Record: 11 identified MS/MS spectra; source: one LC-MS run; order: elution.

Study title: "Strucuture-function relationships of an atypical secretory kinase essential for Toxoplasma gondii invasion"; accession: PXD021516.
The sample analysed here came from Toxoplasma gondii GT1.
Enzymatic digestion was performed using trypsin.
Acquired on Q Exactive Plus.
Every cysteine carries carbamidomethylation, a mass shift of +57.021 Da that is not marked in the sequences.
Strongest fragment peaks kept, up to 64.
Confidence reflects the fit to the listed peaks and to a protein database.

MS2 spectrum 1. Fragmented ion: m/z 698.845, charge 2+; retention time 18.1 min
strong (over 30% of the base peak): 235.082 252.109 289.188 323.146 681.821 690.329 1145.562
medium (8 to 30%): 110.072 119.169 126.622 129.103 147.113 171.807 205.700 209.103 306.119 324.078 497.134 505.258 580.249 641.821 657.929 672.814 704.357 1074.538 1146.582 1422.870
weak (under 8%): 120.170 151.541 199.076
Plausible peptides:
* NHAEQLAQTDAAK (0.99)
Monoisotopic mass: 1395.6743 Da | Protein match: Ubiquitin carboxyl-terminal hydrolase (TGGT1_311090, A0A125YG09) | Position in protein: 585-597
Fragment annotation: [(110.072, "imm. H"), (129.103, "y1-H2O"), (147.113, "y1"), (209.103, "internal HA"), (235.082, "b2-NH3"), (252.109, "b2"), (289.188, "y3"), (306.119, "b3-NH3"), (323.146, "b3"), (505.258, "y5"), (580.249, "b5"), (641.821, "y12^2"), (690.329, "prec-NH3^2"), (704.357, "y7"), (1074.538, "y10"), (1145.562, "y11")]

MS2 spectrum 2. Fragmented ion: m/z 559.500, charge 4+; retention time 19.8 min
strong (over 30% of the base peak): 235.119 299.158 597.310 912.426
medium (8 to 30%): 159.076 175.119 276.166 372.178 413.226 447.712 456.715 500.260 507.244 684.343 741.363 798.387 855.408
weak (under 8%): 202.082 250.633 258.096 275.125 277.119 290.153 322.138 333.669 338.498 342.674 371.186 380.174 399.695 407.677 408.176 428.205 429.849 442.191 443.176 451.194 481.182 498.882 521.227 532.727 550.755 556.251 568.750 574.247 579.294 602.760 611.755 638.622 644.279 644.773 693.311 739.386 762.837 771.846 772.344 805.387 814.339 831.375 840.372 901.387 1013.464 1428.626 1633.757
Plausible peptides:
* SAYPHHPTEDSTGGGGSPSHTR (0.99)
Monoisotopic mass: 2233.9737 Da | Protein match: Transmembrane protein (TGGT1_247520, S7V1J0) | Position in protein: 228-249
Fragment annotation: [(159.076, "b2"), (175.119, "y1"), (202.082, "internal GGS"), (235.119, "internal PH"), (250.633, "y4^2"), (275.125, "internal HH"), (276.166, "y2"), (290.153, "y5-H2O^2"), (299.158, "y5^2"), (322.138, "b3"), (333.669, "y6-H2O^2"), (338.498, "y11^3"), (342.674, "y6^2"), (371.186, "y7^2"), (372.178, "internal PHH"), (399.695, "y8^2"), (408.176, "b11^3"), (413.226, "y3"), (428.205, "y9^2"), (443.176, "internal PTED"), (447.712, "y10-H2O^2"), (456.715, "y10^2"), (498.882, "b15^3"), (500.260, "y4"), (507.244, "y11^2"), (550.755, "y12^2"), (556.251, "b5"), (579.294, "y5-H2O"), (597.310, "y5"), (602.760, "b11-H2O^2"), (611.755, "b11^2"), (638.622, "y19^3"), (684.343, "y6"), (693.311, "b6"), (741.363, "y7"), (762.837, "y16-H2O^2"), (771.846, "y16^2"), (772.344, "b7-H2O"), (798.387, "y8"), (831.375, "y17-H2O^2"), (840.372, "y17^2"), (855.408, "y9"), (912.426, "y10"), (1013.464, "y11")]

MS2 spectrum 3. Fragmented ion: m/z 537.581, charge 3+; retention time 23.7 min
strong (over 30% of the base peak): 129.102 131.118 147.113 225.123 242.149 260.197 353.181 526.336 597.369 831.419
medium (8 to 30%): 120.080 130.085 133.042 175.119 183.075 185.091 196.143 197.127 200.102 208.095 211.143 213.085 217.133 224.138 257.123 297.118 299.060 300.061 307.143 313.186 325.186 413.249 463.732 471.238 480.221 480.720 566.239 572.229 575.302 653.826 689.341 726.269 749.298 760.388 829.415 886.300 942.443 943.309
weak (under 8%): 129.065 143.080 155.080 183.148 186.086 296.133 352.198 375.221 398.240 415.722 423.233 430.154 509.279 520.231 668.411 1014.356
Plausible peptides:
* KAAAALAAGCCCVCK (0.99)
Monoisotopic mass: 1609.7197 Da | Protein match: NADP-dependent succinate-semialdehyde dehydrogenase (TGGT1_257480, S7W7U1) | Position in protein: 355-369
Fragment annotation: [(129.102, "y1-H2O"), (130.085, "y1-NH3"), (133.042, "imm. C(cam)"), (147.113, "y1"), (200.102, "internal AAG"), (307.143, "y2"), (313.186, "internal LAAG"), (325.186, "b4-NH3"), (413.249, "b5"), (526.336, "b6"), (566.239, "y4"), (597.369, "b7"), (668.411, "b8"), (726.269, "y5"), (886.300, "y6"), (943.309, "y7"), (1014.356, "y8")]

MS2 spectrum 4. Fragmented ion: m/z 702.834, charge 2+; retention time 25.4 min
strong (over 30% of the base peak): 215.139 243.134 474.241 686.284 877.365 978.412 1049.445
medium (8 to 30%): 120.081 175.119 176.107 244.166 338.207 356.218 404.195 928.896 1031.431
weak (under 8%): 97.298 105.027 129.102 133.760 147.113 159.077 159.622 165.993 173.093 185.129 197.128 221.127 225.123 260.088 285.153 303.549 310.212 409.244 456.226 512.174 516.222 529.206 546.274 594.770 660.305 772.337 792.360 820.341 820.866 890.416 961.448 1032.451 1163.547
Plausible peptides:
* ELIATGCQQCPK (0.99)
Monoisotopic mass: 1403.6537 Da | Protein match: Putative U5 snRNP-associated subunit (TGGT1_205220, S7UTZ4) | Position in protein: 396-407
Fragment annotation: [(129.102, "y1-H2O"), (147.113, "y1"), (159.077, "internal TG"), (173.093, "internal AT"), (185.129, "internal IA"), (215.139, "a2"), (225.123, "b2-H2O"), (243.134, "b2"), (244.166, "y2"), (338.207, "b3-H2O"), (356.218, "b3"), (404.195, "y3"), (409.244, "b4-H2O"), (516.222, "y9-H2O^2"), (820.341, "y6"), (877.365, "y7"), (978.412, "y8"), (1031.431, "y9-H2O"), (1049.445, "y9")]

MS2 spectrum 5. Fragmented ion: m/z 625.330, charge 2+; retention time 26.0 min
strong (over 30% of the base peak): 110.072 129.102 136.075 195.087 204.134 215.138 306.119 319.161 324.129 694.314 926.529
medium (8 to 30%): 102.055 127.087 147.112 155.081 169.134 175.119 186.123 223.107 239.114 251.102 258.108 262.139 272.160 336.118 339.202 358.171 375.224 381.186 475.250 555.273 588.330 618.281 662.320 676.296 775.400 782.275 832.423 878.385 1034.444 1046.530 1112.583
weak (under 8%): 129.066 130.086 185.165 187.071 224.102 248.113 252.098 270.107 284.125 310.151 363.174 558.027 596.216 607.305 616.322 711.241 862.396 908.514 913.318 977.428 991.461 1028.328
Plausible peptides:
* AMVTVVSSGVDGK (0.90)
Monoisotopic mass: 1248.6384 Da | Protein match: WD domain, G-beta repeat-containing protein (TGGT1_228100, S7WD55) | Position in protein: 380-392
Fragment annotation: [(129.102, "y1-H2O"), (130.086, "y1-NH3"), (147.112, "y1"), (186.123, "y2-H2O"), (204.134, "y2"), (319.161, "y3"), (475.250, "y5"), (616.322, "prec-H2O^2"), (775.400, "b8"), (832.423, "b9")]

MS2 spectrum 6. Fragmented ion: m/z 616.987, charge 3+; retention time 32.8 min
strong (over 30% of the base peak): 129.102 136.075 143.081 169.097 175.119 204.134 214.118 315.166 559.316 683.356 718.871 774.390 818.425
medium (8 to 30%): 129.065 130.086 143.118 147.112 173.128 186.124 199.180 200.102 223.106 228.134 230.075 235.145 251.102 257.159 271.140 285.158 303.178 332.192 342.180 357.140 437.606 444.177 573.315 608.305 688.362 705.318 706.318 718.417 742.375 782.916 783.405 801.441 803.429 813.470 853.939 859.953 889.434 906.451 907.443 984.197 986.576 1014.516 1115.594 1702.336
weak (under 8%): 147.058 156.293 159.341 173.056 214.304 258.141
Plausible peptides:
* AAAAQASYEGKLEGAVQGK (0.99)
Monoisotopic mass: 1847.9377 Da | Protein match: glutamate--tRNA ligase (TGGT1_263870, S7WDQ1) | Position in protein: 278-296
Fragment annotation: [(129.065, "internal GA"), (129.102, "y1-H2O"), (130.086, "y1-NH3"), (136.075, "imm. Y"), (143.081, "b2"), (147.112, "y1"), (186.124, "a3"), (200.102, "internal AQ"), (204.134, "y2"), (214.118, "b3"), (223.106, "internal SY-CO"), (228.134, "internal VQ"), (251.102, "internal SY"), (257.159, "a4"), (271.140, "internal AAQ"), (285.158, "b4"), (315.166, "y3-NH3"), (332.192, "y3"), (559.316, "y6"), (683.356, "y13^2"), (688.362, "y7"), (718.871, "y14^2"), (774.390, "y15-NH3^2"), (782.916, "y15^2"), (801.441, "y8"), (818.425, "y16^2"), (853.939, "y17^2"), (986.576, "y10"), (1115.594, "y11")]

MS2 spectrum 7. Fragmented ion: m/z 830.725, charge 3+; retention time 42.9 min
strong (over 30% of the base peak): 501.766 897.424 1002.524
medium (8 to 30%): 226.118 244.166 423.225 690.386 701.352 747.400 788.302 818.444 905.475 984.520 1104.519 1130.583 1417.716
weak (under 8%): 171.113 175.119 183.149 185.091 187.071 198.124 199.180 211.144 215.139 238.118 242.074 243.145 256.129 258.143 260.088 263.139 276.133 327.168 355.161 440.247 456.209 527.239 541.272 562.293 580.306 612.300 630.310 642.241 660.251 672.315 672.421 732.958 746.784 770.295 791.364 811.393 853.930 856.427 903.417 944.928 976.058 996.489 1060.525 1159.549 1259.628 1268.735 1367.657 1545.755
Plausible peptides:
* GDSLTGVAGASGEEEGAPSAGPGLFEK (0.90)
Monoisotopic mass: 2489.1558 Da | Protein match: Putative ARF1-directed GTPase-activating protein (TGGT1_225310, A0A125YW26) | Position in protein: 265-291
Fragment annotation: [(171.113, "internal VA"), (185.091, "internal PS"), (187.071, "internal GE"), (215.139, "internal LT"), (226.118, "internal GAP"), (238.118, "internal APS-H2O"), (242.074, "b3-H2O"), (256.129, "internal APS"), (258.143, "y2-H2O"), (260.088, "b3"), (327.168, "internal APSA"), (355.161, "b4-H2O"), (423.225, "y3"), (456.209, "b5-H2O"), (501.766, "y10^2"), (612.300, "b7-H2O"), (630.310, "b7"), (690.386, "y6"), (701.352, "b8"), (747.400, "y7"), (811.393, "b10-H2O"), (818.444, "y8"), (905.475, "y9"), (984.520, "y10-H2O"), (1002.524, "y10"), (1130.583, "y12"), (1159.549, "y25^2"), (1259.628, "y13")]

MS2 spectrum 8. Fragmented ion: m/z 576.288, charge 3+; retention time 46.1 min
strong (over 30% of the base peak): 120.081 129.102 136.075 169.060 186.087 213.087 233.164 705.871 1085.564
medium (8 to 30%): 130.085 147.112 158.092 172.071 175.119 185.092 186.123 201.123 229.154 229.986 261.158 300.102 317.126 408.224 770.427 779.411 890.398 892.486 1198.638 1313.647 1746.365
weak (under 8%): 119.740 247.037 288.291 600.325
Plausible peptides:
* ANMPDISDLNAFYKK (0.90)
Monoisotopic mass: 1725.8396 Da | Protein match: arginine--tRNA ligase (TGGT1_210840, S7UKP6) | Position in protein: 188-202
Fragment annotation: [(120.081, "imm. F"), (129.102, "y1-H2O"), (130.085, "y1-NH3"), (136.075, "imm. Y"), (147.112, "y1"), (158.092, "a2"), (169.060, "b2-NH3"), (185.092, "internal PD-CO"), (186.087, "b2"), (201.123, "internal IS"), (213.087, "internal PD"), (300.102, "b3-NH3"), (317.126, "b3"), (705.871, "y12^2"), (770.427, "y6"), (1085.564, "y9"), (1198.638, "y10")]

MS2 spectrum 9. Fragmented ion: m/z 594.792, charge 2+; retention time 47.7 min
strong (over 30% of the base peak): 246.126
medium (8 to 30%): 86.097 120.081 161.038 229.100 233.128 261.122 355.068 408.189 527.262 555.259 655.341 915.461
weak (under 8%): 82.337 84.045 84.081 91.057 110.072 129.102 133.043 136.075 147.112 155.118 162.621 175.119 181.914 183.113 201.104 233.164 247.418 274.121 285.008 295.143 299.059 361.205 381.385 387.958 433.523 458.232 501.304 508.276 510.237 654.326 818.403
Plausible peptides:
* CIPYFFVDK (0.99)
Monoisotopic mass: 1187.5685 Da | Protein match: Glucosephosphate-mutase GPM1 (TGGT1_285980B, S7UP20) | Position in protein: 21-29
Fragment annotation: [(84.081, "imm. K-NH3"), (86.097, "imm. L/I"), (120.081, "imm. F"), (129.102, "y1-H2O"), (133.043, "a1"), (136.075, "imm. Y"), (147.112, "y1"), (233.128, "internal PY-CO"), (246.126, "a2"), (261.122, "internal PY"), (274.121, "b2"), (295.143, "internal FF"), (361.205, "y3"), (408.189, "internal PYF"), (458.232, "y7^2"), (508.276, "y4"), (555.259, "internal PYFF"), (654.326, "internal PYFFV"), (655.341, "y5"), (818.403, "y6"), (915.461, "y7")]

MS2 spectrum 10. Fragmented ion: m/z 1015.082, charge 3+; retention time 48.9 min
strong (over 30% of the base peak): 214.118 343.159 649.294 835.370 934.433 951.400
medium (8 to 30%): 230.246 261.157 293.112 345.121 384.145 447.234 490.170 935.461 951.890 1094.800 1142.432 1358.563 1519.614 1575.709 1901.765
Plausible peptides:
* NVEYEPCSYPACGASCTYVWSDWNK (0.90)
Monoisotopic mass: 3042.2259 Da | Protein match: Microneme protein MIC2 (TGGT1_201780, A0A125YK19) | Position in protein: 585-609
Fragment annotation: [(214.118, "b2"), (261.157, "y2"), (293.112, "internal EY"), (343.159, "b3"), (345.121, "internal PCS"), (447.234, "y3"), (649.294, "y5"), (835.370, "y6"), (934.433, "y7"), (951.400, "y16^2"), (1142.432, "b9"), (1358.563, "y10"), (1901.765, "y16")]

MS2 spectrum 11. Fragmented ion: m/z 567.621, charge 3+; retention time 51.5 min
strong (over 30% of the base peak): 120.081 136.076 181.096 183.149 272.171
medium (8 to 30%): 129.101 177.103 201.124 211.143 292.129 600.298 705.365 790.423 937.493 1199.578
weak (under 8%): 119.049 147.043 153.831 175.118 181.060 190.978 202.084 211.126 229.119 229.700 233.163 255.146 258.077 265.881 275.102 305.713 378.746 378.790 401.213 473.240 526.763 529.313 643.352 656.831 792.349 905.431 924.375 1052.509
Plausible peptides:
* YQPLFDFFNKEPR (0.99)
Monoisotopic mass: 1699.8358 Da | Protein match: isoleucine--tRNA ligase (TGGT1_207640, S7UJP0) | Position in protein: 443-455
Fragment annotation: [(120.081, "imm. F"), (136.076, "imm. Y"), (175.118, "y1"), (183.149, "internal PL-CO"), (211.143, "internal PL"), (255.146, "y2-NH3"), (272.171, "y2"), (275.102, "b2-NH3"), (292.129, "b2"), (401.213, "y3"), (473.240, "internal PLFD"), (526.763, "y8^2"), (529.313, "y4"), (600.298, "y9^2"), (643.352, "y5"), (656.831, "y10^2"), (705.365, "y11^2"), (790.423, "y6"), (937.493, "y7"), (1052.509, "y8"), (1199.578, "y9")]